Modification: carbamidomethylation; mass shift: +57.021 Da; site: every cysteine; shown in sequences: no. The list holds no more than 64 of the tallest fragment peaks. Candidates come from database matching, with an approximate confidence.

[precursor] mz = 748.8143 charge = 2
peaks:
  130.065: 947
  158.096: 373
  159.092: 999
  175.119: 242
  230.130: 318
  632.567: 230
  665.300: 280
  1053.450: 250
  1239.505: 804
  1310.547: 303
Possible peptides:
1) WAGEDSWMSSNAR (prob. 90%)
Formula: C63H89N19O22S
Explained intensity: 67%
Precursor neutral mass: 1495.614 Da
Stretches of unproven order: G3-E4, D5-W7, M8-A12
Fragment assignments: 159.092 W immonium; 175.119 y1; 230.130 a2; 665.300 y6; 1053.450 y9; 1239.505 y11; 1310.547 y12

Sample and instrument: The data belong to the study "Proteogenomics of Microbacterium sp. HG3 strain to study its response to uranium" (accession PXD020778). Sample from Microbacterium sp. Sample conditions: strain: HG3. Digestion of the proteins employed trypsin. The experiment used Q Exactive HF as its mass spectrometer.